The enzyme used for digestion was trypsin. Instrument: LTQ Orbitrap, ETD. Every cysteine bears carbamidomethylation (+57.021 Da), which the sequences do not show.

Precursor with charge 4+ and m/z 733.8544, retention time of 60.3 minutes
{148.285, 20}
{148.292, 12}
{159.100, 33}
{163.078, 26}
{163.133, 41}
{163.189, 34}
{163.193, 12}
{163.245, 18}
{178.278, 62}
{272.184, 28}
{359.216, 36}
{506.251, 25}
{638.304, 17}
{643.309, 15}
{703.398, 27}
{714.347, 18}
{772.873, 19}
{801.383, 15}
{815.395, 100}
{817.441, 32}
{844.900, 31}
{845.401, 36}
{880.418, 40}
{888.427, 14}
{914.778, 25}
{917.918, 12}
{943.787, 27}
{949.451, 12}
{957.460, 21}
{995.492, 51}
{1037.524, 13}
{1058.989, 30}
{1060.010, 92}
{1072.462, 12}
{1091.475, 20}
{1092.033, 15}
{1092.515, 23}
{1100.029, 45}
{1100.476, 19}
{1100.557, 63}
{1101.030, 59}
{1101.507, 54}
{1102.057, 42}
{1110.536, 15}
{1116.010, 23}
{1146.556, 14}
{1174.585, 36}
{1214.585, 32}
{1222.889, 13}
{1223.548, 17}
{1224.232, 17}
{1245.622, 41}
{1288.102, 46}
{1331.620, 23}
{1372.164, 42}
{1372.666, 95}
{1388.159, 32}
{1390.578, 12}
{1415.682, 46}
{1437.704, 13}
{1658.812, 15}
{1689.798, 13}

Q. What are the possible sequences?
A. SSLPTTVNGYHASGTPAHPPETAHM[+15.9949]SLR
Confidence: 0.99

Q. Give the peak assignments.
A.
159.100: z1
272.184: z2
359.216: z3
506.251: z4
638.304: z11^2+
643.309: z5
703.398: c7
714.347: z6
772.873: z14^2+
801.383: z15^2+
815.395: z7
817.441: c8
844.900: z16^2+
845.401: z16^2+ 13C
880.418: z17^2+
914.778: z26^3+
943.787: z27^3+
995.492: c20^2+
1037.524: c10
1058.989: z20^2+
1060.010: c21^2+
1110.536: c22^2+
1116.010: z21^2+
1174.585: c11
1214.585: c24^2+
1245.622: c12
1288.102: c25^2+
1331.620: c26^2+
1388.159: c27^2+
1658.812: c17
1689.798: z16+H

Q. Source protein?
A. Growth arrest-specific protein 7 (Gas7, Q60780), residues 68 to 95.

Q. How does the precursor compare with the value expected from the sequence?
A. Theory gives m/z 733.8556; the error is then -1.7 ppm.